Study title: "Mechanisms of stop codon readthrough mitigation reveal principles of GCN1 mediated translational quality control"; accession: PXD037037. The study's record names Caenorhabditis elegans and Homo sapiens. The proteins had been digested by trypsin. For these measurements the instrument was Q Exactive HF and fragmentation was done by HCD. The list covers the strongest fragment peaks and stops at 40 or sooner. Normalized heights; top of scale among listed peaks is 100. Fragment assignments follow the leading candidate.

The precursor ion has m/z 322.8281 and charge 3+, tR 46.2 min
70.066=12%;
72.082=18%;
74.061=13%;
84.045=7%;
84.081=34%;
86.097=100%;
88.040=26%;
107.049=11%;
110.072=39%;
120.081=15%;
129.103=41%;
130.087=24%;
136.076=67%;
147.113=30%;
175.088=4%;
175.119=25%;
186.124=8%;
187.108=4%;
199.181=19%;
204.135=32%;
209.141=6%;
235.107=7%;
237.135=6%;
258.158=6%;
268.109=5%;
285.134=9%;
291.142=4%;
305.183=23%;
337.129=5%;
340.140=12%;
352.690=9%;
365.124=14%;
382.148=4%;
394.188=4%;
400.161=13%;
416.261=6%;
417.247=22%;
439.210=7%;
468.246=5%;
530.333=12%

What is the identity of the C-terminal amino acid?
Lysine [K].

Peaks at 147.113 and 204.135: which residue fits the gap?
A gap of 57.022 fits glycine (G), residue mass 57.021.

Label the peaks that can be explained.
y(1) (147.113); y(1)^2 (74.061); y(2) (204.135); y(3) (305.183); y(4) (468.246); y(6)^2 (352.690); b(3) (400.161); y(1)-18 (129.103); y(1)-17 (130.087); y(2)-18 (186.124); y(2)-17 (187.108); b(3)-18 (382.148); a(1) (88.040); a(2) (235.107); int. HV-28 (209.141); int. HV (237.135); int. FH (285.134); imm V (72.082); imm K-17 (84.081); imm H (110.072); imm F (120.081); imm Y (136.076)

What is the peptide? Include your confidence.
1) DFHVYTGK (prob. 0.99)

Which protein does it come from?
ACid Phosphatase family (acp-5, Q19390, Caenorhabditis elegans), residues 88 to 95.

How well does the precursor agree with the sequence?
The computed m/z is 322.8275; the error is therefore +1.8 ppm.

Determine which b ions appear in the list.
b3.